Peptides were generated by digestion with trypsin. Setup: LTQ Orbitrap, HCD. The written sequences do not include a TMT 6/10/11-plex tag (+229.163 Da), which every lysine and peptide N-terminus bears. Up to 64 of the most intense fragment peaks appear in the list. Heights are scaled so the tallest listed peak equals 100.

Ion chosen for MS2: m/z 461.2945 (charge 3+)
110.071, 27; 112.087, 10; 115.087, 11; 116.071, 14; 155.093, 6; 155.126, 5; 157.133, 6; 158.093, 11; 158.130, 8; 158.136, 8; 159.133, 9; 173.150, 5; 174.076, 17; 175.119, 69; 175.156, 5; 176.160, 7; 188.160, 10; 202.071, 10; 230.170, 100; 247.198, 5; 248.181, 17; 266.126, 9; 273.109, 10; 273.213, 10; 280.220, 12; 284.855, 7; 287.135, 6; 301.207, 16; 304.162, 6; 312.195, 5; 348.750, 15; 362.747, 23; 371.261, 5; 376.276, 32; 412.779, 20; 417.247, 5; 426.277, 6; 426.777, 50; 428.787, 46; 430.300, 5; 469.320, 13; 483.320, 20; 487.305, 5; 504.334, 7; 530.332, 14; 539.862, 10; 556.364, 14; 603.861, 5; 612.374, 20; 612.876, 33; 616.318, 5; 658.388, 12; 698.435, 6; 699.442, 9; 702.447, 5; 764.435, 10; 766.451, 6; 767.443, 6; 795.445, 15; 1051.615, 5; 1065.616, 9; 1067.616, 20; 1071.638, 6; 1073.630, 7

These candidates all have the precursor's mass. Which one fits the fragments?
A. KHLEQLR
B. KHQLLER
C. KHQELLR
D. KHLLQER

Option B, KHQLLER. Matches among the b and y ions: 4 for A, 10 for B, 6 for C and 6 for D.

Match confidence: very high, 99%
Fragment assignments: 110.071 = Imm-H | 112.087 = Imm-R-NH3 | 158.093 = y1-NH3 | 175.119 = y1 | 230.170 = tag ion | 287.135 = y2-NH3 | 304.162 = y2 | 362.747 = b2^2 | 417.247 = y3 | 426.777 = b3^2 | 483.320 = b4^2 | 530.332 = y4 | 539.862 = b5^2 | 658.388 = y5 | 795.445 = y6